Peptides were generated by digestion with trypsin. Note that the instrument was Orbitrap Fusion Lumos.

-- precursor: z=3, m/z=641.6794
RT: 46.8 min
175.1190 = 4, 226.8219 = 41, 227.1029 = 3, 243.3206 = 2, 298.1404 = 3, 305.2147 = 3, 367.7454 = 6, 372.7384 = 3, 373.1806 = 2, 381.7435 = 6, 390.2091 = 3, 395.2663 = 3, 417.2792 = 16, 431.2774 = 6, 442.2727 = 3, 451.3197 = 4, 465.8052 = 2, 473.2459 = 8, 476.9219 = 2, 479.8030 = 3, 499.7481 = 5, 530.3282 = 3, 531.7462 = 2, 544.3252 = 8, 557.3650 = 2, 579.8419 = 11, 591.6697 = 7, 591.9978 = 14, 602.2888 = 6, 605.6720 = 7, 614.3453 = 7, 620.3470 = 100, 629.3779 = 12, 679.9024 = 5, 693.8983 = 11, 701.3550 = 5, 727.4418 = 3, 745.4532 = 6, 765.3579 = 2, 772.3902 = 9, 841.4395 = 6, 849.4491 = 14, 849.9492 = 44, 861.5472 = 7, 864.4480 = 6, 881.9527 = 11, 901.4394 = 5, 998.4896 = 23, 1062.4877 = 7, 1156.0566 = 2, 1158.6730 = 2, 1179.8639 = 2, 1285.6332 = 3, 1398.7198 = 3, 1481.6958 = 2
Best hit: [TMTpro]-RISTVPEAVEM[Oxidation]QSR (prob. 0.99)
Modifications: a TMTpro tag on the N-terminus and oxidation on M11
Chemical formula: C74[13C]7H140N22[15N]2O27S
Calculated monoisotopic mass: 1922.0216 Da
Precursor error: -2.7 ppm
Explained intensity: 55%
Backbone bonds with an ion: 9 of 13
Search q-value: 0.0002
Neutral mass: 1922.016 Da
Stretches of unproven order: R1-T4, Q12-S13
Fragment assignments: y1 = 175.1190, whole tag = 305.2147, b4-H2O++ = 372.7384, y3-NH3 = 373.1806, b4++ = 381.7435, y3 = 390.2091, b5++ = 431.2774, y4-CH4SO = 473.2459, b6++ = 479.8030, y9-CH4SO++ = 499.7481, y9++ = 531.7462, b7++ = 544.3252, b8++ = 579.8419, y5-CH4SO = 602.2888, prec-CH4SO+++ = 620.3470, b9++ = 629.3779, b10++ = 693.8983, y6-CH4SO = 701.3550, b4-NH3 = 745.4532, y6 = 765.3579, y7-CH4SO = 772.3902, b5 = 861.5472, y8-CH4SO = 901.4394, y9-CH4SO = 998.4896, y9 = 1062.4877, b8 = 1158.6730, y12-CH4SO = 1285.6332, y13-CH4SO = 1398.7198